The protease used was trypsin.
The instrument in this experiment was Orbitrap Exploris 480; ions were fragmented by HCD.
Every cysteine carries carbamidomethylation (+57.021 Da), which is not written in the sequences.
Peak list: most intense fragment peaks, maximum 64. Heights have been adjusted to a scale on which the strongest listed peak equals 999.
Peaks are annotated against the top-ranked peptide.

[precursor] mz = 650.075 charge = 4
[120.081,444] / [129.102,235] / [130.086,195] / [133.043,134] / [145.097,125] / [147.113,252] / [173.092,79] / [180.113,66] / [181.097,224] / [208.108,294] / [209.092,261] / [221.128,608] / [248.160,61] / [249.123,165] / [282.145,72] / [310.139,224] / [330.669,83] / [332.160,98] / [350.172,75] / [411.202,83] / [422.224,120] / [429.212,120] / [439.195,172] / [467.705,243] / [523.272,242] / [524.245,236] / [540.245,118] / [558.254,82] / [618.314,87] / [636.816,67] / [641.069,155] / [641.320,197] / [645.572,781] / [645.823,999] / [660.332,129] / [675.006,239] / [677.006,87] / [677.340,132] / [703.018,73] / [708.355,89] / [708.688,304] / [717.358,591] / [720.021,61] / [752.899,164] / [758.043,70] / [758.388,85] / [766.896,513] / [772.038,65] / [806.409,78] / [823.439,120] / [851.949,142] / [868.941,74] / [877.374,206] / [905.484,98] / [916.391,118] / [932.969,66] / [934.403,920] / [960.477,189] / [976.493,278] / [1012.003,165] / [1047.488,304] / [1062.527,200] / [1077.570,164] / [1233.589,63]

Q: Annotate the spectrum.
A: 147.113 [y1 +K] | 248.160 [y2 +T] | 422.224 [y4 +SS] | 523.272 [y5 +T] | 660.332 [y6 +H] | 330.669 [y6(2+)] | 717.358 [y7 +G] | 439.195 [y8(2+) +C] | 934.403 [y9 +G] | 467.705 [y9(2+)] | 1047.488 [y10 +L] | 524.245 [y10(2+)] | 1233.589 [y12 +SV] | 868.941 [y16(2+)] | 932.969 [y17(2+) +Q] | 976.493 [y18(2+) +S] | 1012.003 [y19(2+) +A] | 675.006 [y19(3+)] | 1062.527 [y20(2+) +T] | 708.688 [y20(3+)] | 129.102 [y1-18] | 130.086 [y1-17] | 350.172 [y7-18(2+)] | 916.391 [y9-18] | 208.108 [b2-18] | 209.092 [b2-17] | 310.139 [b3-17] | 558.254 [b5-17] | 766.896 [b14-18(2+)] | 823.439 [b15-18(2+)] | 851.949 [b16-18(2+)] | 960.477 [b18-18(2+)] | 645.572 [prec-18(4+)] | 645.823 [prec-17(4+)] | 145.097 [internal-TA-28] | 173.092 [internal-TA] | 221.128 [internal-TF-28] | 249.123 [internal-TF] | 120.081 [F immonium] | 133.043 [C(cam) immonium]

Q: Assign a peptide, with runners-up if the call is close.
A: QPTFTASQYRALSVLGCGHTSSTK
Estimated confidence: 99%

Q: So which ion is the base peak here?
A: What appears at m/z 645.823 is prec-17(4+), namely the whole peptide after loss of ammonia.